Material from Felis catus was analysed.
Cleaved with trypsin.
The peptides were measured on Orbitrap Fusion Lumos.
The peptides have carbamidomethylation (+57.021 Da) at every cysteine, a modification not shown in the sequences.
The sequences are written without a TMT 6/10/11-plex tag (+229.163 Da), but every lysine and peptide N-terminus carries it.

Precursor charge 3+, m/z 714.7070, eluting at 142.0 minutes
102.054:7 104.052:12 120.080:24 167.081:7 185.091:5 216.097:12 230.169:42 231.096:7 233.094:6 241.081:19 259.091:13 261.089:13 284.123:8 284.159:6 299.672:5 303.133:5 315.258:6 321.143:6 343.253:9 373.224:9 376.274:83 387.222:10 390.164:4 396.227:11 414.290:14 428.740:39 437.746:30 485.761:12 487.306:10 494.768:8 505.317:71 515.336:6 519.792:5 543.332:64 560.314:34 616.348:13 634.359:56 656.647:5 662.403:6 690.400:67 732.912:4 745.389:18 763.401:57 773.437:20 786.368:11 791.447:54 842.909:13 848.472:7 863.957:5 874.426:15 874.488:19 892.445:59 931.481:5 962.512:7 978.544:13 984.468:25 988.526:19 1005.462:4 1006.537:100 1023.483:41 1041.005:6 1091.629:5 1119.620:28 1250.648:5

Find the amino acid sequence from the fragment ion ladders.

Precursor: m/z 714.7070; charge: 3+; neutral mass: 2141.099 Da.

The y series goes from the C-terminus, and its starting value is water plus a proton (19.018):
y1 376.274: +357.256 = K(+229.16)
y2 505.317: +129.043 = E
y3 634.359: +129.042 = E
y4 763.401: +129.042 = E
y5 892.445: +129.044 = E
y6 1023.483: +131.038 = M
Whole peptide (MH+) minus the last y ion: 1118.62 = residues left unassigned

b ladder from the N-terminus, baseline proton = 1.007:
b1 343.253: +342.246 = L/I with the terminal +229.16
b2 414.290: +71.037 = A
b3 543.332: +129.042 = E
b4 690.400: +147.068 = F
b5 791.447: +101.047 = T
b7 1006.537: +215.090 = possibly N + T, or Q + S
b8 1119.620: +113.083 = L/I

Reading, N- to C-terminus: LAEFT[215.090]LMEEEEK (unresolved stretches are given as masses). Leu and Ile weigh the same, so both are written L.

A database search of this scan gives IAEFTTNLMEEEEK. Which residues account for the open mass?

215.090: TN, 215.091 by calculation
The peptide's calculated mass is 2141.097 Da.

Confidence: high, 99%
Matched peaks: y1 (376.27) | y2 (505.32) | y3 (634.36) | y4 (763.40) | y5 (892.45) | y6 (1023.48) | b1 (343.25) | b2 (414.29) | b3 (543.33) | b4 (690.40) | b5 (791.45) | b7 (1006.54) | b8 (1119.62) | y2-H2O (487.31) | y3-H2O (616.35) | y4-H2O (745.39) | y5-H2O (874.43) | b5-H2O (773.44) | b6-H2O (874.49) | b7-H2O (988.53) | a1 (315.26) | a3 (515.34) | a4 (662.40) | a7 (978.54) | a8 (1091.63) | internal-TN (216.10) | internal-EE-CO (231.10) | internal-ME-CO (233.09) | internal-EE-H2O (241.08) | internal-EE (259.09) | internal-ME (261.09) | Imm-E (102.05) | Imm-M (104.05) | Imm-F (120.08) | whole tag (230.17)